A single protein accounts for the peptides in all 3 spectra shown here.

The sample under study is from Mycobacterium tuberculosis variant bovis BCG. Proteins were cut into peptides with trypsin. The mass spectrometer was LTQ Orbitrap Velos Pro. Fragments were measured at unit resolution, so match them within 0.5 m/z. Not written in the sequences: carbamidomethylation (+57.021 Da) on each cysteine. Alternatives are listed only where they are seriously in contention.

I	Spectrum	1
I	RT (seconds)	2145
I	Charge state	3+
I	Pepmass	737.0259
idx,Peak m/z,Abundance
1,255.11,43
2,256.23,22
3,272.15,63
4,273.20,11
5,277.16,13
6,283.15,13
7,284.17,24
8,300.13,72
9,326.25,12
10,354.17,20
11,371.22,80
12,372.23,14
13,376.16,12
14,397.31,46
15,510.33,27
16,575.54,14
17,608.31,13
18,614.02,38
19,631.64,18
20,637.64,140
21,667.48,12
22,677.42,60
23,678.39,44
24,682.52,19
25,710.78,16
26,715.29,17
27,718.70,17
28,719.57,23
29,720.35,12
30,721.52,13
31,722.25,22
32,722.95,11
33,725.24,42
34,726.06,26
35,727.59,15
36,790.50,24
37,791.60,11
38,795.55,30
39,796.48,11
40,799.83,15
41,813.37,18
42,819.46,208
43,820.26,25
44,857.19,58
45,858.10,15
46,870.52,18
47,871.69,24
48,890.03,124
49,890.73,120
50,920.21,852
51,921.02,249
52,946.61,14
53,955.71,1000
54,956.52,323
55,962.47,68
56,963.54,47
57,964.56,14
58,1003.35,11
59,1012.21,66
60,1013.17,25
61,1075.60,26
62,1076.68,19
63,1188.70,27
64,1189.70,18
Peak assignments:
871.69 y15++
920.21 y16++ +P
955.71 y17++ +A
637.64 y17+++
1012.21 y18++ +L
300.13 b2 +WL
371.22 b3 +A
272.15 a2
372.23 b3 M+1
Likeliest peptide: WLAPYTGSAIAQHWMYEGK
Confidence: high, 99%
Alternatives: n/a

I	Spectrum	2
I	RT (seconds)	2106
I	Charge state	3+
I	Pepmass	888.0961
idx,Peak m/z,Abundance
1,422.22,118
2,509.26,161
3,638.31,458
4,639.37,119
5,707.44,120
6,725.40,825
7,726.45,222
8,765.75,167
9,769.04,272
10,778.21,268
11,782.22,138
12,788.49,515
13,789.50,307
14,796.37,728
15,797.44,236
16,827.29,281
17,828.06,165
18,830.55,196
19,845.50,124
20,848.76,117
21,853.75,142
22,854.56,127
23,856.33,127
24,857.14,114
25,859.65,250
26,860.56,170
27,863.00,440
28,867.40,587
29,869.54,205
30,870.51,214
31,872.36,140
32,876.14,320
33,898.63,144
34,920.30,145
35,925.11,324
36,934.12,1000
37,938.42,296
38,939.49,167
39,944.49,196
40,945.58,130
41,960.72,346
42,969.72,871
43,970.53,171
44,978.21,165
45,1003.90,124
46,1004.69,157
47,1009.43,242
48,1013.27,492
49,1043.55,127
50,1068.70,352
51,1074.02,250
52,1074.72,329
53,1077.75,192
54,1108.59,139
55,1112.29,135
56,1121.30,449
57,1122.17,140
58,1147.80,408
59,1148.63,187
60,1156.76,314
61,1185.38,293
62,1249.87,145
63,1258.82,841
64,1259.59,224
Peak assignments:
422.22 y4
509.26 y5 +S
638.31 y6 +E
725.40 y7 +S
796.37 y8 +A
867.40 y9 +A
938.42 y10 +A
1009.43 y11 +A
1108.59 y12 +V
925.11 y18++
960.72 y19++ +A
827.29 b15++
863.00 b16++ +A
898.63 b17++ +A
934.12 b18++ +A
969.72 b19++ +A
1013.27 b20++ +S
1077.75 b21++ +E
1121.30 b22++ +S
1156.76 b23++ +A
1185.38 b24++ +G
1258.82 b25++ +F
1068.70 b21-H2O++
639.37 y6 M+1
726.45 y7 M+1
797.44 y8 M+1
939.49 y10 M+1
Likeliest peptide: RTLEEGGAM(ox)DYTTIVAAAASESAGFK
Confidence: high, 99%
Alternatives: n/a

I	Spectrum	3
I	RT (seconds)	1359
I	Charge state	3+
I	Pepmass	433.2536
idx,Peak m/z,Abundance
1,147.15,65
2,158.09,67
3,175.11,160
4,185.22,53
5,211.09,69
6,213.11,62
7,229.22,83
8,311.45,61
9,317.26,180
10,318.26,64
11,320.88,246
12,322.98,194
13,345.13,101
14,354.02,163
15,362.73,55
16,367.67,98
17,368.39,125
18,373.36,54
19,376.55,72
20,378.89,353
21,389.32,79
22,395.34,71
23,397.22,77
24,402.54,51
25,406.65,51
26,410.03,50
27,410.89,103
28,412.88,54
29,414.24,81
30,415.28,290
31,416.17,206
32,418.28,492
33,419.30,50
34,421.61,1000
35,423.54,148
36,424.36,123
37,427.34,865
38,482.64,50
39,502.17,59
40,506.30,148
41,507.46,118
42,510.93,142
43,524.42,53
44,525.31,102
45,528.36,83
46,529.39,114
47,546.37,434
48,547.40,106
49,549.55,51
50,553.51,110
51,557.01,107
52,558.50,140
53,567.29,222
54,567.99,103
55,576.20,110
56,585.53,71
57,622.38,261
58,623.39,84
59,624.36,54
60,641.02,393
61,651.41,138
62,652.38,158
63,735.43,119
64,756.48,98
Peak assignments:
147.15 y1 +K
317.26 y3 +GI
418.28 y4 +T
546.37 y5 +Q
756.48 y7 +PL
378.89 y7++
557.01 y10++ +VKE
585.53 y11++ +G
528.36 y5-H2O
529.39 y5-NH3
395.34 b4-H2O
525.31 b5-NH3
510.93 b10-H2O++
158.09 a2
427.34 parent-H2O+++
419.30 y4 M+1
547.40 y5 M+1
Likeliest peptide: QGVKEPLQTGIK
Confidence: high, 99%
Alternatives: n/a

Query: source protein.
ATP synthase subunit alpha (atpA, P9WPU7).

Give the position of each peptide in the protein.
QGVKEPLQTGIK (143-154), RTLEEGGAMDYTTIVAAAASESAGFK (221-246), WLAPYTGSAIAQHWMYEGK (247-265).

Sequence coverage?
Out of 549 residues, 57; that is 10%.